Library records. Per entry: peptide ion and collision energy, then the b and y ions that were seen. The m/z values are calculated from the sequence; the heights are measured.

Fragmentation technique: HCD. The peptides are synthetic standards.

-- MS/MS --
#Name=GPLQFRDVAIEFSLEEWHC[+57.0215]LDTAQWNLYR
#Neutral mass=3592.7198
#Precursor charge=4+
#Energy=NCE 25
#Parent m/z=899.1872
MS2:
155.081 / 16 b2
175.119 / 17 y1
268.166 / 10 b3
338.182 / 34 y2
376.198 / 13 y5(2+)
396.224 / 9 b4
440.227 / 7 y6(2+)
451.266 / 15 y3
457.248 / 16 b8(2+)
492.767 / 48 b9(2+)
526.270 / 7 y8(2+)
549.309 / 28 b10(2+)
565.309 / 52 y4
613.830 / 53 b11(2+)
687.364 / 17 b12(2+)
730.880 / 25 b13(2+)
751.389 / 95 y5
788.870 / 27 y12(2+)
814.421 / 7 b7
848.406 / 10 b21(3+)
851.944 / 9 b15(2+)
879.447 / 77 y6
881.910 / 18 y13(2+)
913.489 / 24 b8
916.465 / 13 b16(2+)
946.431 / 22 y14(2+)
950.484 / 32 y7
984.526 / 96 b9
1009.505 / 10 b17(2+)
1010.952 / 61 y15(2+)
1051.532 / 32 y8
1066.842 / 9 y25(3+)
1067.494 / 52 y16(2+)
1097.610 / 54 b10
1109.528 / 11 y26(3+)
1111.010 / 93 y17(2+)
1147.222 / 10 y27(3+)
1158.049 / 15 b19(2+)
1166.559 / 29 y9
1184.544 / 100 y18(2+)
1214.591 / 17 b20(2+)
1226.653 / 40 b11
1249.066 / 60 y19(2+)
1272.105 / 28 b21(2+)
1279.643 / 14 y10
1305.608 / 15 y20(2+)
1341.126 / 8 y21(2+)
1358.147 / 18 b23(2+)
1422.177 / 17 b24(2+)
1439.674 / 18 y11

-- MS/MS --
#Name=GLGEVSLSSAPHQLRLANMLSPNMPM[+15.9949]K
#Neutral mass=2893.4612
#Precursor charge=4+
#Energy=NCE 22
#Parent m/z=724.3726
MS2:
147.113 / 2 y1
171.113 / 33 b2
228.134 / 10 b3
294.148 / 1 y2
357.177 / 24 b4
367.172 / 8 y6(2+)
391.201 / 5 y3
410.688 / 2 y7(2+)
456.245 / 20 b5
543.277 / 5 b6
632.992 / 1 y16(3+)
654.679 / 2 b19(3+)
656.361 / 5 b7
665.343 / 4 y17(3+)
689.022 / 5 y18(3+)
692.374 / 3 b20(3+)
718.032 / 10 y19(3+)
721.384 / 3 b21(3+)
733.337 / 9 y6
747.043 / 24 y20(3+)
784.738 / 21 y21(3+)
813.748 / 82 y22(3+)
820.369 / 9 y7
846.771 / 67 y23(3+)
880.454 / 2 y15(2+)
889.785 / 11 y24(3+)
908.793 / 100 y25(3+)
933.453 / 3 y8
981.515 / 2 b19(2+)
997.510 / 10 y17(2+)
998.515 / 6 b11
1033.029 / 2 y18(2+)
1038.057 / 2 b20(2+)
1076.545 / 3 y19(2+)
1081.573 / 3 b21(2+)
1120.061 / 3 y20(2+)

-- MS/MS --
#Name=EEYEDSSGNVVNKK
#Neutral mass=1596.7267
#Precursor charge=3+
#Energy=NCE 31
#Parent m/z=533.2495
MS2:
147.113 / 9 y1
244.663 / 1 y4(2+)
259.092 / 11 b2
275.208 / 5 y2
294.197 / 1 y5(2+)
351.219 / 1 y6(2+)
379.730 / 6 y7(2+)
389.251 / 12 y3
422.156 / 1 b3
423.246 / 14 y8(2+)
466.762 / 41 y9(2+)
488.319 / 20 y4
524.275 / 100 y10(2+)
587.388 / 6 y5
588.796 / 80 y11(2+)
670.328 / 71 y12(2+)
701.430 / 4 y6
734.849 / 3 y13(2+)
753.257 / 2 b6
758.452 / 10 y7
845.484 / 9 y8
932.516 / 6 y9
1047.543 / 9 y10

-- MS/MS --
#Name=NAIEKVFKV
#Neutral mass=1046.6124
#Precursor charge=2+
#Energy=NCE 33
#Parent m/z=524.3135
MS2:
118.086 / 16 y1
186.087 / 100 b2
246.181 / 43 y2
299.171 / 47 b3
375.231 / 16 y6(2+)
393.250 / 34 y3
428.214 / 10 b4
431.773 / 16 y7(2+)
467.292 / 17 y8(2+)
492.318 / 20 y4
620.413 / 31 y5
655.377 / 20 b6
749.456 / 68 y6
802.446 / 12 b7
862.540 / 62 y7
933.577 / 8 y8

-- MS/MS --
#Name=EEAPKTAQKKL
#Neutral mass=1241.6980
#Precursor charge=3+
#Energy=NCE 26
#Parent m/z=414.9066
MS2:
132.102 / 3 y1
194.650 / 1 y3(2+)
258.679 / 1 y4(2+)
259.092 / 5 b2
260.197 / 8 y2
294.197 / 1 y5(2+)
330.130 / 1 b3
344.721 / 3 y6(2+)
388.292 / 6 y3
408.769 / 16 y7(2+)
457.295 / 100 y8(2+)
492.814 / 61 y9(2+)
516.350 / 5 y4
556.309 / 38 b10(2+)
557.335 / 13 y10(2+)
587.388 / 4 y5
688.435 / 12 y6
816.530 / 4 y7
913.583 / 1 y8
983.516 / 1 b9